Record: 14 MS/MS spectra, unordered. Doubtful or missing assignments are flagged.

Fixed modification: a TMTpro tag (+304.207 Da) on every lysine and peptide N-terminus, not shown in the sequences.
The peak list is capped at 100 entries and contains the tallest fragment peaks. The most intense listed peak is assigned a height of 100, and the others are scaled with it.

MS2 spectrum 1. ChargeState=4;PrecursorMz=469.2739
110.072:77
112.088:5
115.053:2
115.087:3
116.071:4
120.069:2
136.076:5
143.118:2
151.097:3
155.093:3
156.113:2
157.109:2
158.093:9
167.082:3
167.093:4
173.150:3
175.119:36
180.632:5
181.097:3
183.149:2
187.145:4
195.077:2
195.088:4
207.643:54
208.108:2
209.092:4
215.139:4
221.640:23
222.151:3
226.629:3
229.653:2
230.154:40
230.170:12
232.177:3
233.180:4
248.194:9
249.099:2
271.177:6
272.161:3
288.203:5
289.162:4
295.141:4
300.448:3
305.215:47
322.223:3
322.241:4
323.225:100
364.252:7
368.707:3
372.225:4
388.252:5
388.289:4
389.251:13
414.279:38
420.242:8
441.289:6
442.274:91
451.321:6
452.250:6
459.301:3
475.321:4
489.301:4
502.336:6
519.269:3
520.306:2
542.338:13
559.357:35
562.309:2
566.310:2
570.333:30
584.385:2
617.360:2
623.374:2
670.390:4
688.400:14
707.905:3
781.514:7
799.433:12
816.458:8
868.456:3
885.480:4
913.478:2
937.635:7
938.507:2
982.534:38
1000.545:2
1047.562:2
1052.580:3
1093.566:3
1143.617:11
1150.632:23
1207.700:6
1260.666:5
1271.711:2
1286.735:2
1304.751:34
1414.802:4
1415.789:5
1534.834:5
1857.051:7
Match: not identified
Observed mass: 1873.066 Da

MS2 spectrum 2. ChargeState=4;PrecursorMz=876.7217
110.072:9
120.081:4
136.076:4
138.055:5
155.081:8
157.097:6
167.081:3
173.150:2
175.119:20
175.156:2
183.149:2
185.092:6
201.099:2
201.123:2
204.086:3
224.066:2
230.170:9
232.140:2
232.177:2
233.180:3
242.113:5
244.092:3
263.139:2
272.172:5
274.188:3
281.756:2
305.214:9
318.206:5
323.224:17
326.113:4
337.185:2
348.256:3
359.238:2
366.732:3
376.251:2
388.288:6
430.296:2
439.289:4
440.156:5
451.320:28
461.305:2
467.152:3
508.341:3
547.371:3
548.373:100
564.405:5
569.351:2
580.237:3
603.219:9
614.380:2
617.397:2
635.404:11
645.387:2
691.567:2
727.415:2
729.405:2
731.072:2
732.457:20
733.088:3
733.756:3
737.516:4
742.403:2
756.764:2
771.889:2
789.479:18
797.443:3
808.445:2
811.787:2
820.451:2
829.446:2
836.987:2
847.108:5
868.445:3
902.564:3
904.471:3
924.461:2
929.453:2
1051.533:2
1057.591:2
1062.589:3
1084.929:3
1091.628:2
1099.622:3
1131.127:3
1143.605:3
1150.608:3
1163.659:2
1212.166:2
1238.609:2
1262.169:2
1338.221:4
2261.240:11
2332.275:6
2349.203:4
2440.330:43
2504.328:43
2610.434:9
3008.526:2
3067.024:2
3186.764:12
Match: KAS[+79.9663]M[+15.9949]LEVPRAEEELAAGDLGPSPK
Est. probability: 90%
Modified residues: phosphorylation on S3 and oxidation on M4 | Error: +0.4 ppm | Source protein: Alpha-protein kinase 3 (ALPK3, Q96L96) | Observed mass: 3502.858 Da | Residues the ladder does not order: A2-D18
Peak annotations:
* 451.320 = y1
* 548.373 = y2
* 635.404 = y3
* 318.206 = y3^2
* 732.457 = y4
* 366.732 = y4^2
* 789.479 = y5
* 902.564 = y6
* 737.516 = b1
* 617.397 = y3-18
* 1057.591 = y8-17
* 439.289 = b3-98^2
* 569.351 = b5-98^2
* 2261.240 = b15-98
* 1131.127 = b15-98^2
* 2332.275 = b16-98
* 2504.328 = b18-98
* 155.081 = GP internal
* 157.097 = PS-28 internal
* 167.081 = PS-18 internal
* 185.092 = PS internal
* 242.113 = GPS internal
* 244.092 = AGD internal
* 305.214 = intact tag

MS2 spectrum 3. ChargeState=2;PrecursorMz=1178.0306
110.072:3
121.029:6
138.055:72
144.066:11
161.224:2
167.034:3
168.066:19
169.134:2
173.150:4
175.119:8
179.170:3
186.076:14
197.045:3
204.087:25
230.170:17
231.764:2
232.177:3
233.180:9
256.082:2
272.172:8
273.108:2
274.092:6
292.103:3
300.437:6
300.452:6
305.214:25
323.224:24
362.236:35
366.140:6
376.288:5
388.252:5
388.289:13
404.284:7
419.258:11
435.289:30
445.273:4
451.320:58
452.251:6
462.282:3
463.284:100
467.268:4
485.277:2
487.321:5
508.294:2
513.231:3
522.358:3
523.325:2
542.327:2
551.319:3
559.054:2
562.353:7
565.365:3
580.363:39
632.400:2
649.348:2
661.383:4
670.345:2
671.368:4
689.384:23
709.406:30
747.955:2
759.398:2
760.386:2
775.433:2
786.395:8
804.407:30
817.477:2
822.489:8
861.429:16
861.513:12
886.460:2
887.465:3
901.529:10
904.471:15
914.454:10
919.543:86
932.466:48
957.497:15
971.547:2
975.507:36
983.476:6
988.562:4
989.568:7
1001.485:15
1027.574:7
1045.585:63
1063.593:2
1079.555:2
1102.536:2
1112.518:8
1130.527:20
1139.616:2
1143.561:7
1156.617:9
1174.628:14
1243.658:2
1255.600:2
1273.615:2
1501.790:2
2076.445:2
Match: unknown
Observed mass: 2354.047 Da

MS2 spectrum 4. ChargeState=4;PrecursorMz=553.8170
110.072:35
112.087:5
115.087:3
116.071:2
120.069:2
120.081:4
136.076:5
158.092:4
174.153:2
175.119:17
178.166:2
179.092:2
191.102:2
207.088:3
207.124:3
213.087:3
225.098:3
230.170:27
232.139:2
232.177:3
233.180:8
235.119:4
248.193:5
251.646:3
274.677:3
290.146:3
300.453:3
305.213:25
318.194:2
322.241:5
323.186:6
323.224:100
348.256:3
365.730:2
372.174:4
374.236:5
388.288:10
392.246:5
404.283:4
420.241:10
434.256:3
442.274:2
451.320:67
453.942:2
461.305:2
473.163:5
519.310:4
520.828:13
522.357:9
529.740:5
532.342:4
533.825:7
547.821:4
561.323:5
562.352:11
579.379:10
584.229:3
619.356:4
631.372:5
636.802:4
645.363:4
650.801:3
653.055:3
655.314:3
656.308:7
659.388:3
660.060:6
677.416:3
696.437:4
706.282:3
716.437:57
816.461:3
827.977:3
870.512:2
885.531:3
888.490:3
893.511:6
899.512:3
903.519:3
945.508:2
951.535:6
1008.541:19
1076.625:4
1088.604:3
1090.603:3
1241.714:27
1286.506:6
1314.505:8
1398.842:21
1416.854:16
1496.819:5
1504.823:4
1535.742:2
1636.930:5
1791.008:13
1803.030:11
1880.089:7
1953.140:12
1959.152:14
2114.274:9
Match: unidentified
Observed mass: 2211.239 Da

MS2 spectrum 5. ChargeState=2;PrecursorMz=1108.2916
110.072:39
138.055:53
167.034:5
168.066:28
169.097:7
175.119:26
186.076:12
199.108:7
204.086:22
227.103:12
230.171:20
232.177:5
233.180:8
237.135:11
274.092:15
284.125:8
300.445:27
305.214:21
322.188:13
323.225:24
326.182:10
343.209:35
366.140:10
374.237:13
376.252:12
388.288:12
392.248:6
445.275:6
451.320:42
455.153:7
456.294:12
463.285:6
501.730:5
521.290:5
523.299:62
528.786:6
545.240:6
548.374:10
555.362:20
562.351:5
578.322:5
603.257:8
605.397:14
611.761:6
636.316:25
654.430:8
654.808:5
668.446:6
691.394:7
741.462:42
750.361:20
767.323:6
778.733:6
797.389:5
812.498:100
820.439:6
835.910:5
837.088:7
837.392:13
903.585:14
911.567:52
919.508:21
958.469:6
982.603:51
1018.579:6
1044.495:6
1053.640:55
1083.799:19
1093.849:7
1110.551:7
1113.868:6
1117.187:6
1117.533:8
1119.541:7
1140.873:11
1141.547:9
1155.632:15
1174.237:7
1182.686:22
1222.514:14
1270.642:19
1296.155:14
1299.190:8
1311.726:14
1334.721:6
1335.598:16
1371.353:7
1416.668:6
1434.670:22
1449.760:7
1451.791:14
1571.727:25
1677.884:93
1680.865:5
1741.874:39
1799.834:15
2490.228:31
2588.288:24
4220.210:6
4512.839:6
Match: no confident match
Observed mass: 2214.569 Da

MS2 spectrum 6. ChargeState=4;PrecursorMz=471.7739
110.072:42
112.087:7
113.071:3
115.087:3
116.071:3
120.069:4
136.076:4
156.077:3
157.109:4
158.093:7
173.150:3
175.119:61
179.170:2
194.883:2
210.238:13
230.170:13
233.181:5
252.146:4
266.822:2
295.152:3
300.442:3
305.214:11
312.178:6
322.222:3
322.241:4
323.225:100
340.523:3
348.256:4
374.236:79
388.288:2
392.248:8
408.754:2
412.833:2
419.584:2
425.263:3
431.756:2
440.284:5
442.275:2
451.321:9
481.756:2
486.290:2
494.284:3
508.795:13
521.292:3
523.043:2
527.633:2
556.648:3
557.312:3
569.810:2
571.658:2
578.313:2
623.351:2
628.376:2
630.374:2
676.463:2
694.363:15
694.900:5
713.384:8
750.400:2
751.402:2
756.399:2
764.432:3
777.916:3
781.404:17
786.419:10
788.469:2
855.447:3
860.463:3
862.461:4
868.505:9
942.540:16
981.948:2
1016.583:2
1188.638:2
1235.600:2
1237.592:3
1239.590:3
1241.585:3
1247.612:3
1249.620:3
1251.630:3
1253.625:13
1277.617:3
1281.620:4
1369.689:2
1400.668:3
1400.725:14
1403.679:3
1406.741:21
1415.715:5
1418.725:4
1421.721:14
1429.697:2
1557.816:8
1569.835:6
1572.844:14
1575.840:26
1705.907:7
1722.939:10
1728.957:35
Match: unidentified
Observed mass: 1883.066 Da

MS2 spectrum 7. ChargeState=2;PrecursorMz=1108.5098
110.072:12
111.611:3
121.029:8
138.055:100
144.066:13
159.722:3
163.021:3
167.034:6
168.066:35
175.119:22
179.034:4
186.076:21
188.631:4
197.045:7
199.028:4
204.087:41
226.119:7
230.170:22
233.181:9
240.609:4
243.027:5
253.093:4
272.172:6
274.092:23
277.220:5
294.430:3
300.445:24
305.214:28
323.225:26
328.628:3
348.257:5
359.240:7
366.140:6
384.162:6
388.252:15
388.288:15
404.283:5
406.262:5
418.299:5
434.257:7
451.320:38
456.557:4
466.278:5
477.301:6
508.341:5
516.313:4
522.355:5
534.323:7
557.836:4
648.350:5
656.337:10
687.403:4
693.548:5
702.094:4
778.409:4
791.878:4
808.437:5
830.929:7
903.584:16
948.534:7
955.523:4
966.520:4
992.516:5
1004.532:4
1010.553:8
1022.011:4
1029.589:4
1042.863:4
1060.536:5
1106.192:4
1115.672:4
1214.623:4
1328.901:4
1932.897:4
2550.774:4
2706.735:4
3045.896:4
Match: unassigned
Observed mass: 2215.005 Da

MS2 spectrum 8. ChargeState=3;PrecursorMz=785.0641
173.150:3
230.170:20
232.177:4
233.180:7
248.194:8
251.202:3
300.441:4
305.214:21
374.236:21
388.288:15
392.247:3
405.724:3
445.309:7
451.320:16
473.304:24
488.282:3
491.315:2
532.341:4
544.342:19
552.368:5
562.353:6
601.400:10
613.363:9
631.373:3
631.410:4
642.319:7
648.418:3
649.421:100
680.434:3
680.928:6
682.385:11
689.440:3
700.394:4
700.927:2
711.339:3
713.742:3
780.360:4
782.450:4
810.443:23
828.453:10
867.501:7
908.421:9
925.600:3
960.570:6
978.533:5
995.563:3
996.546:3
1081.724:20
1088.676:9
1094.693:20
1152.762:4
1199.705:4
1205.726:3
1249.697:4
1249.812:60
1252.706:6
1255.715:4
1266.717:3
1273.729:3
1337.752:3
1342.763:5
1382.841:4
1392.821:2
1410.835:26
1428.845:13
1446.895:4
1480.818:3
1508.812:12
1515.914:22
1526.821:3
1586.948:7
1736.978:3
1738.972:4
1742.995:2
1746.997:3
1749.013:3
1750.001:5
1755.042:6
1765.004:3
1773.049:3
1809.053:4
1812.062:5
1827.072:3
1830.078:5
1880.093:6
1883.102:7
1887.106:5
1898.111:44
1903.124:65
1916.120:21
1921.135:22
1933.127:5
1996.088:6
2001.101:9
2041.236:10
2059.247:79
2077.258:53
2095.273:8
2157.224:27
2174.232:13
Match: not identified
Observed mass: 2352.170 Da

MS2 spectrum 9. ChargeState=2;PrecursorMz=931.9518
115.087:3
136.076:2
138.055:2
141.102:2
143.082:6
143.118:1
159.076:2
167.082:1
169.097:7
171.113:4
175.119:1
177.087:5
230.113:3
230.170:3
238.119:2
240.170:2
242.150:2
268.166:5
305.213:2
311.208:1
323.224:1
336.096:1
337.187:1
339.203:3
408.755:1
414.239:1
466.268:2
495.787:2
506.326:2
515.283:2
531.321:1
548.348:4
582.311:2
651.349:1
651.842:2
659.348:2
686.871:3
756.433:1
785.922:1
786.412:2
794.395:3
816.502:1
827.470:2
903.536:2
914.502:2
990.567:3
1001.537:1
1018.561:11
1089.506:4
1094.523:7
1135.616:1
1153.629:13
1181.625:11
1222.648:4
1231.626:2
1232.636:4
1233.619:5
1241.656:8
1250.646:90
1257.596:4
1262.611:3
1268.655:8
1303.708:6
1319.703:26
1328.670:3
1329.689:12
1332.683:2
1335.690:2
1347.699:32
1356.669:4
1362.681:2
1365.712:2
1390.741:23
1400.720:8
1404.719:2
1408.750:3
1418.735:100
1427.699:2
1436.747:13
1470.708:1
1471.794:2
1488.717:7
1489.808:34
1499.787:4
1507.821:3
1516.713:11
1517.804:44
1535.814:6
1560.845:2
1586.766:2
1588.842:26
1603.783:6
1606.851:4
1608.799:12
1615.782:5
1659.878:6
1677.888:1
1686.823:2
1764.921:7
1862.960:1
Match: no reliable match
Observed mass: 1861.889 Da

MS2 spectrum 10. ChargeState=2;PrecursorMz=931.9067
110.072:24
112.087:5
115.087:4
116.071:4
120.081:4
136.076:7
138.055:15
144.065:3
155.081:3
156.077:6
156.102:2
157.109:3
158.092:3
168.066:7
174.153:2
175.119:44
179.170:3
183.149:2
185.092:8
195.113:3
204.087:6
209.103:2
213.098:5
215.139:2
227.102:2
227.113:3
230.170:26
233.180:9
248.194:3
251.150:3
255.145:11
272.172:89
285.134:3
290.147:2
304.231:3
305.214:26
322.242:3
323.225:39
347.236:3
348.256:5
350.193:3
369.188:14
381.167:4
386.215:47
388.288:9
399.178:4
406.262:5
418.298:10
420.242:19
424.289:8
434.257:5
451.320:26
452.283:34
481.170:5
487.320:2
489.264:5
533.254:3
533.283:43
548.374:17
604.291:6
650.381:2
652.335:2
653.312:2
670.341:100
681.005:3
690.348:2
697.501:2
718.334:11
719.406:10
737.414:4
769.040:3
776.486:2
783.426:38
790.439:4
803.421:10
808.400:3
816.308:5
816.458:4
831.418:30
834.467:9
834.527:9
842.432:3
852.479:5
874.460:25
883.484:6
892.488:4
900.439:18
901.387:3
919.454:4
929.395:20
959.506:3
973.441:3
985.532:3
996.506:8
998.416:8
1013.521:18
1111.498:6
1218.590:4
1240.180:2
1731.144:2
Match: not identified
Observed mass: 1861.799 Da

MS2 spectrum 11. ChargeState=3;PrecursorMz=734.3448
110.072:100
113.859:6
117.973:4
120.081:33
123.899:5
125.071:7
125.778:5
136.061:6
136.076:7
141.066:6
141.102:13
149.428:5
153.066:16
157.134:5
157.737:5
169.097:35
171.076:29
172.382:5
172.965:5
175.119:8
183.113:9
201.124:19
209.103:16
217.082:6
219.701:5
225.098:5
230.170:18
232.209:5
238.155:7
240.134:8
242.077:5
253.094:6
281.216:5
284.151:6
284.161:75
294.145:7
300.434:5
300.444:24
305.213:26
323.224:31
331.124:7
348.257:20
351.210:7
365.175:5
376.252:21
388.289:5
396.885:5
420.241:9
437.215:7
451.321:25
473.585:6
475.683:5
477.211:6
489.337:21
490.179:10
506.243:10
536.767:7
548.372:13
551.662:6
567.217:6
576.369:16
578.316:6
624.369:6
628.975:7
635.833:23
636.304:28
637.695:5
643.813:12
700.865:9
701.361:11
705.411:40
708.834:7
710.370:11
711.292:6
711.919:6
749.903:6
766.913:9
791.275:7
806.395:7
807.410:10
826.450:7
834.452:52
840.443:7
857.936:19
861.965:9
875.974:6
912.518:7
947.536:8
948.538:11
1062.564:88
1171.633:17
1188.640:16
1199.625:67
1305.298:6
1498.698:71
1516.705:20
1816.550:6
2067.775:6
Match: unknown
Observed mass: 2200.013 Da

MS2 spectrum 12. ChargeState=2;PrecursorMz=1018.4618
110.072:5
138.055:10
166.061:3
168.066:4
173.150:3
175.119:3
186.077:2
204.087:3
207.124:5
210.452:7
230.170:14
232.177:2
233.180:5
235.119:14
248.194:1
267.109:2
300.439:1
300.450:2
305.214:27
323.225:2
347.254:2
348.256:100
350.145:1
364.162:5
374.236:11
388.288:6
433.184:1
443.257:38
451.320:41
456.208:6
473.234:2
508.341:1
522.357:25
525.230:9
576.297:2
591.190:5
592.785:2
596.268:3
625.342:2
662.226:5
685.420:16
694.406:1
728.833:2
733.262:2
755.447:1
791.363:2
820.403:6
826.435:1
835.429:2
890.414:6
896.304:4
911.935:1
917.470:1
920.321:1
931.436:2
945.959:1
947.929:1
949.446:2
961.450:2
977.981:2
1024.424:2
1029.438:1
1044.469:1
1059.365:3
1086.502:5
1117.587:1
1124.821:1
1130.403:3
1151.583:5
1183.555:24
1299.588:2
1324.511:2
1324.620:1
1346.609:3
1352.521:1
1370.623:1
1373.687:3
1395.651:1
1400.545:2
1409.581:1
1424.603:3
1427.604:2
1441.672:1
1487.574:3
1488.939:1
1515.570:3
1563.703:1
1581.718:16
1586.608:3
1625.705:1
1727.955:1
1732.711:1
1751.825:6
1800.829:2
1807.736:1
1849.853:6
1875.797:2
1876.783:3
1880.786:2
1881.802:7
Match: unidentified
Observed mass: 2034.909 Da

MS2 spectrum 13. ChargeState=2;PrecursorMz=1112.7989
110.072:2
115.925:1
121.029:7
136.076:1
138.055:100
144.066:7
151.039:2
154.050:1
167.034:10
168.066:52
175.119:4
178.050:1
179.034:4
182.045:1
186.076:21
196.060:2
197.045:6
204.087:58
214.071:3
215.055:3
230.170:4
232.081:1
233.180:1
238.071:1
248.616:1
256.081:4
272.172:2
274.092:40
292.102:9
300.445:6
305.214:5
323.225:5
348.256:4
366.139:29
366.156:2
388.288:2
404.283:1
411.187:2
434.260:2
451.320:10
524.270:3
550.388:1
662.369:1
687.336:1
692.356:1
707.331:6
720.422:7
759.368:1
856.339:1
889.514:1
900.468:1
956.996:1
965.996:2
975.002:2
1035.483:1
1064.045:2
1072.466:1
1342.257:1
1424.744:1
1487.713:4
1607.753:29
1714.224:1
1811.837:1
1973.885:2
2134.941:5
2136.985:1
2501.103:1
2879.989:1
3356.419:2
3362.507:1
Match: no confident match
Observed mass: 2223.583 Da

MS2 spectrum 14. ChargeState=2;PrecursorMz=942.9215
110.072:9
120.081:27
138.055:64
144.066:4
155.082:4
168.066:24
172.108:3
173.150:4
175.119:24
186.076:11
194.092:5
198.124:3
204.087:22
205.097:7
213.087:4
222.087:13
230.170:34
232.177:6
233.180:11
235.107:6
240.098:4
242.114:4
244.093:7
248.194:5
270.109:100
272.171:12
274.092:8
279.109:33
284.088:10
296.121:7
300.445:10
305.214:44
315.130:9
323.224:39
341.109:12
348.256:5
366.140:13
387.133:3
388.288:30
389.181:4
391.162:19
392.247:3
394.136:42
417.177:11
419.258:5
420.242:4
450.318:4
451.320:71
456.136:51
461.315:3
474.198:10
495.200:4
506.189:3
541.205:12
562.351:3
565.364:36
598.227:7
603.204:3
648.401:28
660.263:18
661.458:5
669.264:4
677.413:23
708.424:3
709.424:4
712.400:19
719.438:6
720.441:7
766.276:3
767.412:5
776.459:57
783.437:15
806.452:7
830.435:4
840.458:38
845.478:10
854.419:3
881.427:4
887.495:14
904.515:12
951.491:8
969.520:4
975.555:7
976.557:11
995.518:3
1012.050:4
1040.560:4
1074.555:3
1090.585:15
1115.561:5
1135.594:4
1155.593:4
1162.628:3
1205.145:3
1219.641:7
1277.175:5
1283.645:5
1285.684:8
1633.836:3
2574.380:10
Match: none found
Observed mass: 1883.828 Da

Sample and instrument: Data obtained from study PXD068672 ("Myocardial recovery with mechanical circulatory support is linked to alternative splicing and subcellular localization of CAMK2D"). The sample analysed here came from Homo sapiens. Enzymatic digestion was performed using trypsin. Recorded on Q Exactive HF-X. These are deconvoluted peaks, so an ion of higher charge, the precursor included, can appear at its 1+ m/z.